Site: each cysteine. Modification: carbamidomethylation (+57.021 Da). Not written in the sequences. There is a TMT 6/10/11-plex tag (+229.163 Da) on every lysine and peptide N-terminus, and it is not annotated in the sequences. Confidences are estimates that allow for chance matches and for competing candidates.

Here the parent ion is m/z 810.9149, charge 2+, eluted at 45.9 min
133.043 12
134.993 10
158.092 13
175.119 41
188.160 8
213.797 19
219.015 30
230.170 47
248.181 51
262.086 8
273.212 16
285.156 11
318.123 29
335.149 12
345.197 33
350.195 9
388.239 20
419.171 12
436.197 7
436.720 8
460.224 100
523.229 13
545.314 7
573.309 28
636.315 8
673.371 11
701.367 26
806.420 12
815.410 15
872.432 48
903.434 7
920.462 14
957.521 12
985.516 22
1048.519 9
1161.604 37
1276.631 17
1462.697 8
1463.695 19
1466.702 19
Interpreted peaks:
  175.12 y1 +R
  335.15 y2 +C
  436.20 y3 +T
  523.23 y4 +S
  636.32 y5 +L
  806.42 y7 +GL
  920.46 y8 +N
  1048.52 y9 +Q
  1161.60 y10 +L
  1276.63 y11 +D
  345.20 b1 +D
  460.22 b2 +D
  573.31 b3 +L
  701.37 b4 +Q
  815.41 b5 +N
  872.43 b6 +G
  985.52 b7 +L
  158.09 y1-17
  318.12 y2-17
  419.17 y3-17
  903.43 y8-17
  545.31 a3
  673.37 a4
  957.52 a7
  262.09 internal TC
  285.16 internal NGL
  133.04 C(cam) immonium
  230.17 whole tag
Peptide: DDLQNGLLSTCR
How sure: very high
Other candidates: none close
Molecular formula: C63[13C]4H114N19[15N]O24S
Precursor mass error: +0.8 ppm
Intensity explained: 74%
Cleavages seen: 11 of 11
Source protein: Pleckstrin homology domain containing, family A member 5 (Plekha5, E9Q6H8)
Position in protein: 798-809
Organism: Mus musculus
Residues whose order the peaks leave open: none

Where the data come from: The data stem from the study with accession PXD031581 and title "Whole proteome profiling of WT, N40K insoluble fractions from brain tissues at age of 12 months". This one is from Mus musculus. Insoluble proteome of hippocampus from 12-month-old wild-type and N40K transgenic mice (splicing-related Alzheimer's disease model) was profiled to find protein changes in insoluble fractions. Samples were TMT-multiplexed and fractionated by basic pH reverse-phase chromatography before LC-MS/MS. Experimental condition: run type: fraction series; material: hippocampus; time: 12 months of age; extract: RIPA-insoluble fraction (8 M urea, 2% SDS); tmt mix: wild type and N40K transgenic; fraction: 35. Protease: trypsin. Mass spectrometer: Q Exactive HF. Fragmentation method: HCD.